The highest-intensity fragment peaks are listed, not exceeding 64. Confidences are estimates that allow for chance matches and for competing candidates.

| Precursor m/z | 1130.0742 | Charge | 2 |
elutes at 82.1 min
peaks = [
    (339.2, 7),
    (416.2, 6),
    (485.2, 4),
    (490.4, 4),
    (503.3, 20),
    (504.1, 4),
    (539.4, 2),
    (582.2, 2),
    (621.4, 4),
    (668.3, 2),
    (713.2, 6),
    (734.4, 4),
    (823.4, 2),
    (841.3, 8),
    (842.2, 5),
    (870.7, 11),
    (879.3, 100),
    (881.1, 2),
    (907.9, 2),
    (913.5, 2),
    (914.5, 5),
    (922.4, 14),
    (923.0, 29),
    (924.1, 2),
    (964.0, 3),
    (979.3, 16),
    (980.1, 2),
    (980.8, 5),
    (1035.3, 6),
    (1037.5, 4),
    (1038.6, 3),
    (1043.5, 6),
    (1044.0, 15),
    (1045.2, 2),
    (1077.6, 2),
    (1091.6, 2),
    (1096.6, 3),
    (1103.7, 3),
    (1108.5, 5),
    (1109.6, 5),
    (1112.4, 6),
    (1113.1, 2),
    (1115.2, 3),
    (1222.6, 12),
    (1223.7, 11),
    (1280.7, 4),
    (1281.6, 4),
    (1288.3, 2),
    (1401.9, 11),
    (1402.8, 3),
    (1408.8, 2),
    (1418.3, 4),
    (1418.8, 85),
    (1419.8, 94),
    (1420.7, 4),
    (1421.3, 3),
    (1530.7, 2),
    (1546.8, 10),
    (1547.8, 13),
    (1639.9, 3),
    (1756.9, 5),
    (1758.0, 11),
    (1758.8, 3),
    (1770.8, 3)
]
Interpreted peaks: 416.2 is b3; 485.2 is b4-H2O; 490.4 is y2; 503.3 is b4; 504.1 is b4 iso1; 582.2 is b5-H2O; 621.4 is y3; 713.2 is b6; 734.4 is y4; 823.4 is b7-H2O; 841.3 is b7; 842.2 is b7 iso1; 879.3 is y13(2+); 922.4 is y14(2+); 979.3 is y15(2+) or y6; 1037.5 is b9; 1038.6 is b9 iso1; 1044.0 is y16(2+); 1091.6 is y7-NH3; 1108.5 is y7; 1222.6 is y8; 1223.7 is y8 iso1; 1280.7 is b11; 1418.8 is y10; 1419.8 is y10 iso1; 1546.8 is y11; 1756.9 is y13
Call: (+42.01)-MELSPLQPVNENMLMNK(+229.16), probability 99%
Chemical formula: C94[13C]4H164N23[15N]O30S3; Theoretical neutral mass: 2258.1312 Da; Explained intensity: 71%; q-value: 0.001; Protein match: DNA topoisomerase 2-alpha (Top2a, Q01320); Position in protein: 1-17; Measured neutral mass: 2258.134 Da; Order not fixed by the main ion series: E2-L3, P5-L6, P8-V9, N12-M13, N16-K17

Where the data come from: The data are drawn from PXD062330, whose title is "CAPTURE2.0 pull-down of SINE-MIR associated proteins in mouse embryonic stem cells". This one is from Mus musculus. Sample conditions: strain: embryonic stem cells; material: cells; extract: CAPTURE2.0 biotin pull-down (biotinylated dCas9 with MIR-targeting sgRNAs). Digestion enzyme: trypsin. Run on Orbitrap Eclipse, fragmented with CID. MS2 resolution: low (0.5 m/z tolerance).